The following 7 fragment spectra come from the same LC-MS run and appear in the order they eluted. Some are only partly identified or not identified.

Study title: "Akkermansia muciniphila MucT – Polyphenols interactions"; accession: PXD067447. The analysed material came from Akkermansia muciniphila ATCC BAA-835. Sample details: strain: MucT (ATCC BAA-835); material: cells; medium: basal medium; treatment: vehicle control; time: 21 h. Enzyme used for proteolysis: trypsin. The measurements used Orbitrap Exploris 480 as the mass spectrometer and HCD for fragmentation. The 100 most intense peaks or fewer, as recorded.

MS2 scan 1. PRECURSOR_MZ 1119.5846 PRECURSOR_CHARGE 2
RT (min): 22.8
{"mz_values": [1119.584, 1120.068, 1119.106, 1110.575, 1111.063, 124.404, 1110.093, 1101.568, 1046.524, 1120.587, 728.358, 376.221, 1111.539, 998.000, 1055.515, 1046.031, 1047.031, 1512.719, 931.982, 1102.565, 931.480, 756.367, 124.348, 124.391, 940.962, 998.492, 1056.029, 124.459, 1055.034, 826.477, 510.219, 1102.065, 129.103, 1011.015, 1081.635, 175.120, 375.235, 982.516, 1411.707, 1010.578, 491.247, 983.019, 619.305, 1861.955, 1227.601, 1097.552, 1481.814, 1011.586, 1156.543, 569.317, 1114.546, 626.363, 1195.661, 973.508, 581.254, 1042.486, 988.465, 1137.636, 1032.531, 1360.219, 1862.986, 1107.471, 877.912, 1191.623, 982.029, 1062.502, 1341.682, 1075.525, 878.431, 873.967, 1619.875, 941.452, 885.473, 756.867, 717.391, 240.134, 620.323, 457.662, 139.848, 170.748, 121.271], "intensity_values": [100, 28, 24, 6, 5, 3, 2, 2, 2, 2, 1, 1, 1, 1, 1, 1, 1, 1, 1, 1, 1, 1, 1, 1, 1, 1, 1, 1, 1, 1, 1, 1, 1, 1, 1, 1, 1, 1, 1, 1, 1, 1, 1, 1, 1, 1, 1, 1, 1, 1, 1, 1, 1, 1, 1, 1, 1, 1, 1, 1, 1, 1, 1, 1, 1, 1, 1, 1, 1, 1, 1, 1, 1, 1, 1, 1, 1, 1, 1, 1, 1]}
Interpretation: ARGEVISIALANTGQHQDTGAK at M+1, highly likely, 90%
Molecular formula: C93H157N31O33; Monoisotopic mass: 2236.1560 Da; Share of listed intensity explained: 11%; Protein: FeS assembly protein SufB (Amuc_0488, B2UNV6); Location: 322-343
Fragment annotation: 376.221 y4, 491.247 y5, 619.305 y6, 756.367 y7, 941.452 y9, 1042.486 y10, 1156.543 y11, 1411.707 y14, 626.363 b6, 826.477 b8, 1081.635 b11, 1195.661 b12, 1481.814 b15, 873.967 b17^2, 1861.955 b18, 931.480 b18^2, 1046.031 b21^2, 129.103 y1-H2O, 973.508 b19-NH3^2, 1110.093 precursor-H2O^2, 1110.575 precursor-NH3^2, 931.982 b18^2 iso1, 1046.524 b21^2 iso1, 1047.031 b21^2 iso2

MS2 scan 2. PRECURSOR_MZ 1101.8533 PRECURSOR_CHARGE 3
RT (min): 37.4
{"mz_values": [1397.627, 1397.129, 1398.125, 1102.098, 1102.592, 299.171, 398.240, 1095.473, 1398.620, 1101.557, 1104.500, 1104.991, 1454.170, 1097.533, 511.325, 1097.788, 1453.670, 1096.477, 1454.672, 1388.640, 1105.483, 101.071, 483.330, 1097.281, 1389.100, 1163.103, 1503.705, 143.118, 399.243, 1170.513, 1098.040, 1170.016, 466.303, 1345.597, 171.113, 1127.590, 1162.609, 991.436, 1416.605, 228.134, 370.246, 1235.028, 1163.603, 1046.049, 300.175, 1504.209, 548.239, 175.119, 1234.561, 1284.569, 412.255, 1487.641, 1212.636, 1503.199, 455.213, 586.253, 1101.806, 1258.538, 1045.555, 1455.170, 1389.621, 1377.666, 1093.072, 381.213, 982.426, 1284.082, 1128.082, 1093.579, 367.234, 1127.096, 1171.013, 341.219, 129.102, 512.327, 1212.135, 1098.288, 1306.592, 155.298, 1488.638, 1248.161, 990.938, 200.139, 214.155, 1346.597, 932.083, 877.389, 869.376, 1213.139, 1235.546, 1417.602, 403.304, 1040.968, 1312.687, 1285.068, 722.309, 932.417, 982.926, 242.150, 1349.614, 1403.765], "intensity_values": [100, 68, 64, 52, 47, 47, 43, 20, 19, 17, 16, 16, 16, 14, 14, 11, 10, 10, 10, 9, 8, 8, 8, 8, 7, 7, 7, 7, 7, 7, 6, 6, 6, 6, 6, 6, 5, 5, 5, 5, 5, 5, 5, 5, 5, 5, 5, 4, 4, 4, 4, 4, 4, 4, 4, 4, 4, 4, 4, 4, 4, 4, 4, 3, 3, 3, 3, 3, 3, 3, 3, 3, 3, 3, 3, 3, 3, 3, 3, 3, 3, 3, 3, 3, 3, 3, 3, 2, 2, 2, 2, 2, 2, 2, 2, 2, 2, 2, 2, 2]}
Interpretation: GIQVLPEVEMPGHNMALAASYP[Oxidation]E[Dehydrated]FCCNTKR, about even, 40%; alternatively anything else, about even, 60%
Fragment annotation: 175.119 y1, 982.426 y8, 1095.473 y9, 548.239 y9^2, 1258.538 y10, 1416.605 y12, 1487.641 y13, 1104.500 y20^2, 1170.016 y21^2, 1284.082 y23^2, 1397.129 y25^2, 1453.670 y26^2, 1503.199 y27^2, 171.113 b2, 299.171 b3, 398.240 b4, 511.325 b5, 381.213 b4-NH3, 143.118 a2, 370.246 a4, 483.330 a5, 200.139 int(QV-CO), 214.155 int(IQ-CO), 228.134 int(QV), 242.150 int(IQ), 341.219 int(IQV), 455.213 int(PEVE), 586.253 int(PEVEM), 101.071 imm(Q), 300.175 b3 iso1, 399.243 b4 iso1, 512.327 b5 iso1, 1096.477 y9 iso1, 1170.513 y21^2 iso1, 1171.013 y21^2 iso2, 1397.627 y25^2 iso1, 1398.125 y25^2 iso2, 1398.620 y25^2 iso3, 1417.602 y12 iso1, 1454.170 y26^2 iso1, 1454.672 y26^2 iso2, 1455.170 y26^2 iso3, 1488.638 y13 iso1, 1503.705 y27^2 iso1, 1504.209 y27^2 iso2

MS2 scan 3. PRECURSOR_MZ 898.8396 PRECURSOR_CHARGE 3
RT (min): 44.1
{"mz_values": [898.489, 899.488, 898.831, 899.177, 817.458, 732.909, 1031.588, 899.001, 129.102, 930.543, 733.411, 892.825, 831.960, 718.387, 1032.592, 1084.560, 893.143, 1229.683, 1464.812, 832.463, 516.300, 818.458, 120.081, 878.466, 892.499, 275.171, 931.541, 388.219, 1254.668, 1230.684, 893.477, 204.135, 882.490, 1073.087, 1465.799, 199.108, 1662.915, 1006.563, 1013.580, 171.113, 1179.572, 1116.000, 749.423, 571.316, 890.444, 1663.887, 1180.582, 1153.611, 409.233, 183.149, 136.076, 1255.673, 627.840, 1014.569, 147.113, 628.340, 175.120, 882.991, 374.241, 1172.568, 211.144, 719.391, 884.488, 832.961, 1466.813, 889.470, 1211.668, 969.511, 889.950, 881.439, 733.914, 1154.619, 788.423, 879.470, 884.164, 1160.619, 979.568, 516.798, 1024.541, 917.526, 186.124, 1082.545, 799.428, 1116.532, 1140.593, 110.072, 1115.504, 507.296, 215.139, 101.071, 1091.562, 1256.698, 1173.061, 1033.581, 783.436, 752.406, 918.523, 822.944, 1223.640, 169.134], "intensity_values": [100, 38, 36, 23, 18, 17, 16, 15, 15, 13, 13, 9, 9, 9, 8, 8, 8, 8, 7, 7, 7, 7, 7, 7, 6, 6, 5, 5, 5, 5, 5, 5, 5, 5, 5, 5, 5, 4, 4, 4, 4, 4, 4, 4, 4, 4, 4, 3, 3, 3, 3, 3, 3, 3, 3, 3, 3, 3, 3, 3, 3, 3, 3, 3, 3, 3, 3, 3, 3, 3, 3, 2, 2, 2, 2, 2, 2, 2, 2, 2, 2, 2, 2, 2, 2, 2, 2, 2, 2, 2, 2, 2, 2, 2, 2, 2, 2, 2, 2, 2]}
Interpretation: KGTGGGLFVITPTPITFKEFVEVAGK at M+1, almost certain, 99%
Molecular formula: C127H201N29O35; Monoisotopic mass: 2692.4840 Da; Share of listed intensity explained: 47%; Protein: HEAT repeat domain-containing protein (Amuc_0420, B2UNE6); Location: 236-261
Fragment annotation: 147.113 y1, 204.135 y2, 275.171 y3, 374.241 y4, 749.423 y7, 878.466 y8, 1006.563 y9, 1153.611 y10, 1254.668 y11, 627.840 y11^2, 1464.812 y13, 732.909 y13^2, 783.436 y14^2, 1662.915 y15, 831.960 y15^2, 882.490 y16^2, 186.124 b2, 571.316 b7, 718.387 b8, 817.458 b9, 409.233 b9^2, 930.543 b10, 1031.588 b11, 516.300 b11^2, 1229.683 b13, 1160.619 b22^2, 129.102 y1-H2O, 822.944 y15-H2O^2, 979.568 y18-H2O^2, 1013.580 b11-H2O, 1014.569 b11-NH3, 507.296 b11-H2O^2, 1211.668 b13-H2O, 892.499 precursor-H2O^3, 171.113 int(GL), 183.149 int(PI-CO), 199.108 int(TP), 211.144 int(PI), 215.139 int(IT), 120.081 imm(F), 516.798 b11^2 iso1, 628.340 y11^2 iso1, 719.391 b8 iso1, 733.411 y13^2 iso1, 733.914 y13^2 iso2, 818.458 b9 iso1, 832.463 y15^2 iso1, 832.961 y15^2 iso2, 879.470 y8 iso1, 882.991 y16^2 iso1, 931.541 b10 iso1, 1032.592 b11 iso1, 1154.619 y10 iso1, 1230.684 b13 iso1, 1255.673 y11 iso1

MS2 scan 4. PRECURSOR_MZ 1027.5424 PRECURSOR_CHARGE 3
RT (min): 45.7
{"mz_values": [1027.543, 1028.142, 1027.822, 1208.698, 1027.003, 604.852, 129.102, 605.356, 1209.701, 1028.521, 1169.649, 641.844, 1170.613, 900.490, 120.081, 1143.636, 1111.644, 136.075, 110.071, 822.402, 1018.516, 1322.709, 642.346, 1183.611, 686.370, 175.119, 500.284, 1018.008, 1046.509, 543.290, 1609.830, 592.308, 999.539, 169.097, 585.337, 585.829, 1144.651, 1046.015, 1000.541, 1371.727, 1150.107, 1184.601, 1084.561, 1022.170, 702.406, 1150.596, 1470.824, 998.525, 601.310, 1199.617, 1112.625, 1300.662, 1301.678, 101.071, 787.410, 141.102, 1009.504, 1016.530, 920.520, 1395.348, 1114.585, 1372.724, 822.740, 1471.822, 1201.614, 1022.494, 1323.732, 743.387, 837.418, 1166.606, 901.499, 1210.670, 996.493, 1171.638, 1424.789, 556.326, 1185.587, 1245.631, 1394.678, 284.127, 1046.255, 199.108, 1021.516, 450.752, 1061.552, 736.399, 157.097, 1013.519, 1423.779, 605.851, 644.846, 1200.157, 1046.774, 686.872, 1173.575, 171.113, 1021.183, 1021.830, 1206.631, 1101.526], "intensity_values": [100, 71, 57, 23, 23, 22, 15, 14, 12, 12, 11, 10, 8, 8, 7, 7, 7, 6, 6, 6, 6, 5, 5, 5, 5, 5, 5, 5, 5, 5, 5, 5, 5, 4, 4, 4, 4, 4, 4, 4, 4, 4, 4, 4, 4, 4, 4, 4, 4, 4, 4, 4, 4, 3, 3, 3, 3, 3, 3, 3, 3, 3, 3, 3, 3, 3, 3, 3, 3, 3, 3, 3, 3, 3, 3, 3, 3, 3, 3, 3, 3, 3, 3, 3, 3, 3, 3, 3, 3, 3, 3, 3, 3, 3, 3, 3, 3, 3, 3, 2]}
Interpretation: RLDGTPFIVDSVAVGETN[Deamidated]PPQAIIESVVR, highly likely, 90%; alternatively RLDGTPFIVDSVAVGETNPPQAIIESVVR at M+1, less likely, 5%
A deamidated peptide is hard to tell from a heavier isotope of the unmodified one.
Molecular formula: C136H222N36O45; Monoisotopic mass: 3079.6190 Da; Precursor error: -4.4 ppm; Share of listed intensity explained: 41%; Protein: Band 7 protein (Amuc_1175, B2URB5); Location: 190-218
Fragment annotation, taking the likeliest candidate: 175.119 y1, 702.406 y6, 1111.644 y10, 556.326 y10^2, 1208.698 y11, 604.852 y11^2, 1323.732 y12, 1424.789 y13, 543.290 b5, 787.410 b7, 900.490 b8, 450.752 b8^2, 500.284 b9^2, 1114.585 b10, 1201.614 b11, 601.310 b11^2, 1371.727 b13, 686.370 b13^2, 1470.824 b14, 1183.611 b11-H2O, 592.308 b11-H2O^2, 641.844 b12-H2O^2, 1027.543 precursor^3, 101.071 imm(Q), 120.081 imm(F), 605.356 y11^2 iso1, 642.346 b12-H2O^2 iso1, 686.872 b13^2 iso1, 901.499 b8 iso1, 1209.701 y11 iso1, 1372.724 b13 iso1, 1471.822 b14 iso1

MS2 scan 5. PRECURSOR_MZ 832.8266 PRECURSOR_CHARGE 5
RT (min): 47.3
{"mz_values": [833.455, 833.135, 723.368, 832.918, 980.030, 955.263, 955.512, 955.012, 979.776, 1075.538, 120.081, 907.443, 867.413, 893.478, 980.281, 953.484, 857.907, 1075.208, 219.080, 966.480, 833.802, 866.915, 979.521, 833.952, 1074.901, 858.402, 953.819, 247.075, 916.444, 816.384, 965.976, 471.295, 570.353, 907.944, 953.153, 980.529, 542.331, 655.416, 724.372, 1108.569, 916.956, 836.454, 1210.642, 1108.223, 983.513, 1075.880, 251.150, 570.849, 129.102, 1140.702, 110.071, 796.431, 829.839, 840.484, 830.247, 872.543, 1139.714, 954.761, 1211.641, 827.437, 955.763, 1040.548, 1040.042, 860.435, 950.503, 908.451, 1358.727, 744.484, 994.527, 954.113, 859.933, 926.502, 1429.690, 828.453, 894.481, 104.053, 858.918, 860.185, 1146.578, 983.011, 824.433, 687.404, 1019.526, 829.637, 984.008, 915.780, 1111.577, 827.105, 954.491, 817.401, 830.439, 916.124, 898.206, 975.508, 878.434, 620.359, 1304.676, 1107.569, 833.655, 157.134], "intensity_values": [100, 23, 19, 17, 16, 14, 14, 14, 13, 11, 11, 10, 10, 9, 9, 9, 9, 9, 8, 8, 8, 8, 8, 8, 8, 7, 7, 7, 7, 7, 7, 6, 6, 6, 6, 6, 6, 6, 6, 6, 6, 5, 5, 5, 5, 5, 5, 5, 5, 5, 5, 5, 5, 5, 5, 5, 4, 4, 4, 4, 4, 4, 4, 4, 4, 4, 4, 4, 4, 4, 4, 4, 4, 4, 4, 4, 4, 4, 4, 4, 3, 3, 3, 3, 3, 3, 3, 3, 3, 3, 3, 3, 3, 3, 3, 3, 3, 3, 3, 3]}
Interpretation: no peptide assigned

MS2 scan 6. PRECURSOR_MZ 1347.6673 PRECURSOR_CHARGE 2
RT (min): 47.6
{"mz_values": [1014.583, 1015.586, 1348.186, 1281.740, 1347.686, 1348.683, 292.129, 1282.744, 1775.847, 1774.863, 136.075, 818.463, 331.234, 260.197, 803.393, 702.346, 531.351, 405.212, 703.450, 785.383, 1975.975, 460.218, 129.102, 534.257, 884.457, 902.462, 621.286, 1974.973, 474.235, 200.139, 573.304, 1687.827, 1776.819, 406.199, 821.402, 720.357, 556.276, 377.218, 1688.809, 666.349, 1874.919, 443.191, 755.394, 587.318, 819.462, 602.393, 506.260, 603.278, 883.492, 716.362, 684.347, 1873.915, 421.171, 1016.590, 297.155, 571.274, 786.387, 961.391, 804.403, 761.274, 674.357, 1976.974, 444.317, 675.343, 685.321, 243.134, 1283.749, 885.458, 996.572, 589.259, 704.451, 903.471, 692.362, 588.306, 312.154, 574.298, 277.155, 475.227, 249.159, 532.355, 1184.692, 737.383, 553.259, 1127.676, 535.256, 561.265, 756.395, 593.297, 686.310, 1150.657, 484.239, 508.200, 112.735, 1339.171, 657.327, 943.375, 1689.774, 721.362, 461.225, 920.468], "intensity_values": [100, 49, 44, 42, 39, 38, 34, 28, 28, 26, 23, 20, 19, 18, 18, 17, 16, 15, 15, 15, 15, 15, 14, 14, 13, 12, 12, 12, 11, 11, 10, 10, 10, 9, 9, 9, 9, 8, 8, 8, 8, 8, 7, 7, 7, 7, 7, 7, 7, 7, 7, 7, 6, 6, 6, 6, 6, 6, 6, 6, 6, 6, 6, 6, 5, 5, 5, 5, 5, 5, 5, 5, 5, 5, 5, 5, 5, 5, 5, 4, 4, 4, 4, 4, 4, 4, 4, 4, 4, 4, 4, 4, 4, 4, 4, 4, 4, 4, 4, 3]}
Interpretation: GAYIESVTVS[Dehydrated]CAM[Oxidation]CPGLPVDTASIAKL, more likely than not, 70%; alternatively anything else, less likely, 30%
Fragment annotation: 260.197 y2, 331.234 y3, 444.317 y4, 531.351 y5, 602.393 y6, 818.463 y8, 1014.583 y10, 1127.676 y11, 1184.692 y12, 1281.740 y13, 1774.863 y18, 1873.915 y19, 1974.973 y20, 292.129 b3, 405.212 b4, 534.257 b5, 621.286 b6, 720.357 b7, 821.402 b8, 920.468 b9, 996.572 y10-H2O, 1687.827 y17-H2O, 1688.809 y17-NH3, 603.278 b6-H2O, 702.346 b7-H2O, 803.393 b8-H2O, 902.462 b9-H2O, 377.218 a4, 506.260 a5, 593.297 a6, 692.362 a7, 200.139 int(AK), 243.134 int(IE), 249.159 int(YI-CO), 277.155 int(YI), 312.154 int(PVD), 406.199 int(YIE), 484.239 int(PVDTA), 571.274 int(PVDTAS), 136.075 imm(Y), 532.355 y5 iso1, 535.256 b5 iso1, 721.362 b7 iso1, 804.403 b8-H2O iso1, 819.462 y8 iso1, 903.471 b9-H2O iso1, 1015.586 y10 iso1, 1016.590 y10 iso2, 1282.744 y13 iso1, 1283.749 y13 iso2, 1874.919 y19 iso1, 1975.975 y20 iso1, 1976.974 y20 iso2

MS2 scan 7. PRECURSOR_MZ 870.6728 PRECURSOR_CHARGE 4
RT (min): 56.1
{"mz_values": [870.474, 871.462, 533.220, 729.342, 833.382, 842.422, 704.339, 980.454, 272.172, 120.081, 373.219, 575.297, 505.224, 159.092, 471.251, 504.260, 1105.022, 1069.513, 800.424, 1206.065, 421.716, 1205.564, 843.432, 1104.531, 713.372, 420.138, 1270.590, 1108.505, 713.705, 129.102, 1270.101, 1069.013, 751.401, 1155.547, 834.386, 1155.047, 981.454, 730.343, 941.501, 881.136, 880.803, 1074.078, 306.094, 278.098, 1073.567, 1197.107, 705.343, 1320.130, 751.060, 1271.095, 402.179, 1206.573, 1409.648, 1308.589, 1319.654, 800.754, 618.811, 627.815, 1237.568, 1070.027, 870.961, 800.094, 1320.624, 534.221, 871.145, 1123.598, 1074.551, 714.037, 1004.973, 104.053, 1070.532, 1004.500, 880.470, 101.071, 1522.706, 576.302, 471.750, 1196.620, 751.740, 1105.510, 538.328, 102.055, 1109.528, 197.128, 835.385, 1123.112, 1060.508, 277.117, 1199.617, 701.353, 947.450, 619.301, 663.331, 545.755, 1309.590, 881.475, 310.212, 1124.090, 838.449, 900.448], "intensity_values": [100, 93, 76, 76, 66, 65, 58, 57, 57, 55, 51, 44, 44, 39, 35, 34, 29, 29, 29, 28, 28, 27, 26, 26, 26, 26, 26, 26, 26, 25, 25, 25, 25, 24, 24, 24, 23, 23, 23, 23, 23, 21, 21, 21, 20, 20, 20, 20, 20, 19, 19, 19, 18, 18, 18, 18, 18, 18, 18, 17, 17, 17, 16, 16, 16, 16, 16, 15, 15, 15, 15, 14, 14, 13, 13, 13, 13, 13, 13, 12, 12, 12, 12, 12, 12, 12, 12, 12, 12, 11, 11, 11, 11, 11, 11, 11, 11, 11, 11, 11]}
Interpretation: MC[Propionamide]GGIPVIVETTAENGWKLTAEQFEEAMTPR, more likely than not, 70%; alternatively anything else, less likely, 30%
Fragment annotation: 272.172 y2, 373.219 y3, 504.260 y4, 575.297 y5, 704.339 y6, 833.382 y7, 980.454 y8, 1108.505 y9, 1237.568 y10, 1308.589 y11, 1409.648 y12, 1522.706 y13, 947.450 y16^2, 1004.500 y17^2, 1069.013 y18^2, 1104.531 y19^2, 1155.047 y20^2, 1205.564 y21^2, 1270.101 y22^2, 306.094 b2, 420.138 b4, 533.220 b5, 729.342 b7, 842.422 b8, 941.501 b9, 545.755 y9-H2O^2, 278.098 a2, 505.224 a5, 197.128 int(PV), 277.117 int(FE), 310.212 int(IPV), 402.179 int(C[Propionamide]GGI), 534.221 int(EQFE), 538.328 int(PVIVE), 101.071 imm(Q), 102.055 imm(E), 104.053 imm(M), 120.081 imm(F), 159.092 imm(W), 576.302 y5 iso1, 705.343 y6 iso1, 730.343 b7 iso1, 834.386 y7 iso1, 835.385 y7 iso2, 843.432 b8 iso1, 981.454 y8 iso1, 1069.513 y18^2 iso1, 1155.547 y20^2 iso1, 1206.065 y21^2 iso1, 1206.573 y21^2 iso2, 1309.590 y11 iso1